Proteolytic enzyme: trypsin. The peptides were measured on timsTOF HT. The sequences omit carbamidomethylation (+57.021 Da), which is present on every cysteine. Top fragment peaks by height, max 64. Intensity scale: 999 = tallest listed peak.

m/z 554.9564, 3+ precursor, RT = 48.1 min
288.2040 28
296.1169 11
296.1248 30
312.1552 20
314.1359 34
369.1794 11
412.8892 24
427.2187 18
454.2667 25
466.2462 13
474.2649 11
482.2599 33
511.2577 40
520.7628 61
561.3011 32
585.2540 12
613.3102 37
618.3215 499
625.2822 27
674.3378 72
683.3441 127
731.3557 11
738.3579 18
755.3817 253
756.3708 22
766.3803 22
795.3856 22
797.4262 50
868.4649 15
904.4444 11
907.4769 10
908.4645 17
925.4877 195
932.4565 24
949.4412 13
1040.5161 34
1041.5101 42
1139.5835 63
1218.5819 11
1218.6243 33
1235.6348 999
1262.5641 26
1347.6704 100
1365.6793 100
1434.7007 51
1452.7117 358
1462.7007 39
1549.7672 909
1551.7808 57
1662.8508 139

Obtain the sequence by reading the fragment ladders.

For the precursor at m/z 554.9564 in charge state 3+, the neutral mass is 1661.847 Da.

In the y series, reading runs from the C-terminus and begins at water plus a proton (19.018):
y2 288.2040: +269.1862 = maybe L/I + R; order not shown
y? 474.2649: +186.0609 = maybe W, or A + D, or E + G; order not shown
y? 561.3011: +87.0362 = S
y? 618.3215: +57.0204 = G
y? 755.3817: +137.0602 = H
y? 868.4649: +113.0832 = L/I
y? 925.4877: +57.0228 = G
y? 1040.5161: +115.0284 = D
y? 1139.5835: +99.0674 = V
y? 1365.6793: +226.0958 = maybe E + P; order not shown
y? 1452.7117: +87.0324 = S
y? 1549.7672: +97.0555 = P
From the last y ion up to MH+: 113.09 = L/I

b ions in order from the N-terminus, measured from a proton (1.007):
b? 427.2187: +426.2114 = a stretch that the mass alone does not identify
b? 795.3856: +368.1669 = a stretch that the mass alone does not identify

Joining the ladders at b 427.2187 and y 1365.6793: 129.04 = E
Joining the ladders at b 427.2187 and y 1139.5835: 97.06 = P

The steps fix LPSEPVDGLHGS<gap 186.0609><gap 269.1862>, where a mass stands for residues that they leave open. L = Leu or Ile.

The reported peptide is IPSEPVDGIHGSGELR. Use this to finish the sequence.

186.0609: GE, 186.064 by calculation
269.1862: LR, 269.185 by calculation
Whole peptide: calculated 1661.837 Da, measured 1661.847.

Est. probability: 99%
What each peak is: y15 at 1549.7672; y6 at 618.3215; y14 at 1452.7117; y7 at 755.3817; y9 at 925.4877; parent at 1662.8508; y13++ at 683.3441; y13-H2O at 1347.6704; y13 at 1365.6793; y13-H2O++ at 674.3378; y11 at 1139.5835; y10++ at 520.7628; y14-H2O at 1434.7007; PSE internal at 314.1359; y10 at 1040.5161; y12-H2O at 1218.6243; PVDGI internal at 482.2599; y5 at 561.3011; PSE-H2O internal at 296.1248; y2 at 288.2040; PSEPVD internal at 625.2822; b8 at 795.3856; y15-H2O++ at 766.3803; PVD internal at 312.1552; b4 at 427.2187; y8 at 868.4649; y4 at 474.2649; PVDG internal at 369.1794; y9-H2O at 907.4769